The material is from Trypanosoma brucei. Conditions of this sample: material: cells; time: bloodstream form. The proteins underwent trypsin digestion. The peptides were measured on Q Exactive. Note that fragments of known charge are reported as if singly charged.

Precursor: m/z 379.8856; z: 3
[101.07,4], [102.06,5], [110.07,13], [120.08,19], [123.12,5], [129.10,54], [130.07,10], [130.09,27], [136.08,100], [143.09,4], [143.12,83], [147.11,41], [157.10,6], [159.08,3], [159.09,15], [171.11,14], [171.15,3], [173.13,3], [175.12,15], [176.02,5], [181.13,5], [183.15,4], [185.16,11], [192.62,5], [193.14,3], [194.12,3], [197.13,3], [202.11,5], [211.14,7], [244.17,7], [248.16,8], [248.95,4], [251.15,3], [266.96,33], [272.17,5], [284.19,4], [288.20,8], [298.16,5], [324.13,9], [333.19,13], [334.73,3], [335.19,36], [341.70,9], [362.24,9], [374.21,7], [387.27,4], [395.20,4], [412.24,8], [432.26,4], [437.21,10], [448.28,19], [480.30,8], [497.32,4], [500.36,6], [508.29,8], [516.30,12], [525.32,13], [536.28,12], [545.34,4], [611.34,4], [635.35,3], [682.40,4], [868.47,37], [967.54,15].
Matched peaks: 102.06 [immonium E]; 110.07 [immonium H]; 129.10 [y1-H2O]; 130.09 [y1-NH3]; 143.12 [a2]; 147.11 [y1]; 159.09 [immonium W]; 171.11 [b2]; 324.13 [internal GEH]; 333.19 [y2]; 341.70 [y5(2+)]; 374.21 [precursor-NH3(3+)]; 432.26 [y3]; 437.21 [internal GEHL]; 545.34 [y4]; 682.40 [y5]; 868.47 [y7]; 967.54 [y8]
Candidate peptides:
- GLVGEHLVWK (prob. 99%)
Formula: C54H84N14O13 | Precursor error: +0.7 ppm | Matched intensity: 45% | Backbone bonds with an ion: 7 of 9 | From protein: Ubiquitin fusion degradation protein 2, putative (Tb06.4M18.1010, Q584R0) | Precursor neutral mass: 1136.635 Da | Order not fixed by the main ion series: G1-L2, G4-E5